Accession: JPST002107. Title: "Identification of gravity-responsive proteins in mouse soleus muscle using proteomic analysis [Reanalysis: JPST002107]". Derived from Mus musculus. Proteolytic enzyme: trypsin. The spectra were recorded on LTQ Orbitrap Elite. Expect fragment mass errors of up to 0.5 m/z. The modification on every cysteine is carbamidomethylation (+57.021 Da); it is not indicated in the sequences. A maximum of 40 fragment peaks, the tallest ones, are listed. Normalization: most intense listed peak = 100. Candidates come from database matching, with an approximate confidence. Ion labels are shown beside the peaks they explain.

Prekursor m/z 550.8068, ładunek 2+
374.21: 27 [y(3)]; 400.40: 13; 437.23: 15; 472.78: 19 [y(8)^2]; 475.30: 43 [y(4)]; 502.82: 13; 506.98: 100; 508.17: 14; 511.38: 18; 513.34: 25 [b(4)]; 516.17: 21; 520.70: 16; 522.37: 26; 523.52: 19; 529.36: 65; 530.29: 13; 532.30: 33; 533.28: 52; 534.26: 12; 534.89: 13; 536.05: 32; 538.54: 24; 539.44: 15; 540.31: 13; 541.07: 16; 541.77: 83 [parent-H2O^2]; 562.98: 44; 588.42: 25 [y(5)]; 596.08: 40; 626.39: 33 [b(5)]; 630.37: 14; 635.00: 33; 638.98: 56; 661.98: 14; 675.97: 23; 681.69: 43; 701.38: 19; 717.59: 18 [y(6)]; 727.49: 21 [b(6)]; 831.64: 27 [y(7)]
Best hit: [Carbamyl]-LINELTAQR
Chance of being right: 0.85
Modifications: carbamylation on the N-terminus
Chemical formula: C46H81N15O16
Mass error: +0.4 ppm
Share of listed intensity explained: 28%
Bond coverage: 6 of 8
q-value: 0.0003